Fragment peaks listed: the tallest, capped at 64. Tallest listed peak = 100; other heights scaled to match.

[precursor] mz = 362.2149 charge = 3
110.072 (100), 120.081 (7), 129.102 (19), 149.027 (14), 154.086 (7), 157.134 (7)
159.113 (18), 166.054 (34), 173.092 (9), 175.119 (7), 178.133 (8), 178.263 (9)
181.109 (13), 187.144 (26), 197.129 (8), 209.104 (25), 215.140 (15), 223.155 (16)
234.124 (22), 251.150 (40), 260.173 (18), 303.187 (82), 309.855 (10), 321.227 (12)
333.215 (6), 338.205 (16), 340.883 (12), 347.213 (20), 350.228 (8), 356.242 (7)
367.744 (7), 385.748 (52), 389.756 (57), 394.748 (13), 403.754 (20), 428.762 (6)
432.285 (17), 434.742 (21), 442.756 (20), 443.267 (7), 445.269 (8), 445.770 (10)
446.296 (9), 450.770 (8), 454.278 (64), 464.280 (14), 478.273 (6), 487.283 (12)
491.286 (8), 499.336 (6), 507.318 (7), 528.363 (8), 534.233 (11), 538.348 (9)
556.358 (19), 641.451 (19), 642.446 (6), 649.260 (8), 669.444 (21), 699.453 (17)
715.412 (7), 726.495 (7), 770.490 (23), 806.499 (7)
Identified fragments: 166.05 y1 +M[Oxidation]; 251.15 b2 +IH; 806.50 b7; 403.75 b7++; 215.14 y2-CH4SO; 699.45 y6-CH4SO; 770.49 y7-CH4SO; 394.75 b7-H2O++; 223.16 a2; 340.88 precursor-CH4SO+++; 356.24 int(AKR); 110.07 immonium H
Candidates:
1) IHAKRVTIM[Oxidation] 90%
Modifications: oxidation on M9
Elemental formula: C47H85N15O12S
Mass error: +0.5 ppm
Share of listed intensity explained: 27%
Backbone bonds with an ion: 3 of 8
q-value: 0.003
Neutral mass: 1083.623 Da
Residues the ladder does not order: I1-H2, A3-T7

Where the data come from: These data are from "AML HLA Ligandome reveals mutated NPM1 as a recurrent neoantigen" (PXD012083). Sample: Homo sapiens. Experimental condition: clinical group: acute myeloid leukemia; extract: HLA-bound peptides (immunoprecipitation). The experiment did not involve protease digestion of the sample. Note that fragmentation was by HCD.